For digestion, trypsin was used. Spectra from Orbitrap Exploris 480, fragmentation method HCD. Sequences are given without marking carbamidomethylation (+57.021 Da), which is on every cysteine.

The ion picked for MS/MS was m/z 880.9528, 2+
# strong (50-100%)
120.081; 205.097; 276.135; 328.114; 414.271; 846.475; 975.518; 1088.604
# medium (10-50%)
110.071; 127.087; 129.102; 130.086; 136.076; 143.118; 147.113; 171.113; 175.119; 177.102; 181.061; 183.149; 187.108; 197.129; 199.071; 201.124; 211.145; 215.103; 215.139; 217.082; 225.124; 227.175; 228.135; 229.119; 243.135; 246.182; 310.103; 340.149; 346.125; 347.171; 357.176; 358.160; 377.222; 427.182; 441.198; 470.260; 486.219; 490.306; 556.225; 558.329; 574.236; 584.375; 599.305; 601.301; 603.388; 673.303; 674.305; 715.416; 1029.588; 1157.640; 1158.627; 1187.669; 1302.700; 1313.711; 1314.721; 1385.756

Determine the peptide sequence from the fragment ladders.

The neutral mass calculated from the precursor m/z 880.9528 and charge 2+ is 1759.891 Da.

Reading from the C-terminal end, the y series starts at water plus a proton (19.018):
y1 147.113: +128.095 = K
y2 246.182: +99.069 = V
y3 377.222: +131.040 = M
y4 490.306: +113.084 = L/I
y5 603.388: +113.082 = L/I
y ion 846.475: +243.087 = perhaps D + Q, or E + N, or G + W (order unknown)
y ion 975.518: +129.043 = E
y ion 1088.604: +113.086 = L/I
y ion 1187.669: +99.065 = V
y ion 1302.700: +115.031 = D
Step from the last y ion to MH+: 458.20 = a gap, left open

The b series goes from the N-terminus, and its starting value is a proton (1.007):
b2 217.082: +216.075 = perhaps D + T, or E + S (order unknown)
b3 346.125: +129.043 = E
b5 574.236: +228.111 = perhaps D + L/I, or E + V, or M + P (order unknown)
b6 673.303: +99.067 = V

b 346.125 plus y 1302.700 differs from the neutral mass plus two protons by 113.08 = L/I

So far the sequence reads {216.075}ELDVLE{243.087}LLMVK, with masses in place of the unread parts. Each L may be isoleucine.

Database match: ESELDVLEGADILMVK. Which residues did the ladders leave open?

216.075 = ES (calculated 216.075)
243.087 = GAD (calculated 243.086)
The peptide's calculated mass is 1759.891 Da.

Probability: 99%
Ions assigned:
| m/z | ion |
|---|---|
| 1088.604 | y10 |
| 975.518 | y9 |
| 846.475 | y8 |
| 328.114 | b3-H2O |
| 147.113 | y1 |
| 346.125 | b3 |
| 556.225 | b5-H2O |
| 199.071 | b2-H2O |
| 377.222 | y3 |
| 129.102 | y1-H2O |
| 217.082 | b2 |
| 243.135 | internal EL |
| 490.306 | y4 |
| 1302.700 | y12 |
| 441.198 | b4-H2O |
| 1187.669 | y11 |
| 215.139 | internal EL-CO |
| 574.236 | b5 |
| 229.119 | internal LD |
| 603.388 | y5 |
| 201.124 | internal LD-CO |
| 130.086 | y1-NH3 |
| 358.160 | internal ELD |
| 246.182 | y2 |
| 227.175 | internal IL |
| 340.149 | internal ELD-H2O |
| 187.108 | internal DV-CO |
| 215.103 | internal DV |
| 357.176 | internal GADI |
| 673.303 | b6 |
| 225.124 | internal EL-H2O |